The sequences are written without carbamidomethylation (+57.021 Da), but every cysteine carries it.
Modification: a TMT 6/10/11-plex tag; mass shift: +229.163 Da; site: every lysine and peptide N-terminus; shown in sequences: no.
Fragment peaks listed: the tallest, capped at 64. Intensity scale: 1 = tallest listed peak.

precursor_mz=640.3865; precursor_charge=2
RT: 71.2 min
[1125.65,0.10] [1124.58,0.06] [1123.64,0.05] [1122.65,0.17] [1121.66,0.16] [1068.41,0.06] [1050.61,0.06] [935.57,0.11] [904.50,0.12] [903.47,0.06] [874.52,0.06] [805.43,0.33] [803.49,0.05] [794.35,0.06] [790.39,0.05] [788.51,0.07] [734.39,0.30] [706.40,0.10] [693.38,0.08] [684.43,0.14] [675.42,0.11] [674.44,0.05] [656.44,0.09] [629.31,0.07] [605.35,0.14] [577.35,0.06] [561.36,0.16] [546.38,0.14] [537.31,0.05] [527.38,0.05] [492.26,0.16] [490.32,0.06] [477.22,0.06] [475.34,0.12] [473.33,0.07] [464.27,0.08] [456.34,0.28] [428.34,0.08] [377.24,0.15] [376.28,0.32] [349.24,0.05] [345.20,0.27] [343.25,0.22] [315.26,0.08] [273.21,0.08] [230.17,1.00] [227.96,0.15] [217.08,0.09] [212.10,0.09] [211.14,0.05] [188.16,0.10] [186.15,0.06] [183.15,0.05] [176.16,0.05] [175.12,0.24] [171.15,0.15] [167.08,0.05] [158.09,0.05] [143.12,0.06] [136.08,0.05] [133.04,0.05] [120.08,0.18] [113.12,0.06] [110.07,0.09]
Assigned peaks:
  376.28 y1+
  475.34 y2+
  546.38 y3+
  675.42 y4+
  788.51 y5+
  935.57 y6+
  345.20 b1+
  492.26 b2+
  605.35 b3+
  734.39 b4+
  805.43 b5+
  904.50 b6+
  464.27 a2+
  577.35 a3+
  706.40 a4+
  120.08 Imm-F
  230.17 tag ion
Candidates, best first:
1. DFLEAVK (prob. 99%)
PTMs: only the fixed ones | Monoisotopic mass: 1278.7589 Da | Bonds covered: 6 of 6 | Taxon: Drosophila melanogaster

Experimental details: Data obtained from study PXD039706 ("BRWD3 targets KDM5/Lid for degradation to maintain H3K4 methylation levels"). Organism of origin: Drosophila melanogaster. Digestion enzyme: trypsin. Precursors were fragmented using HCD; instrument: Orbitrap Fusion.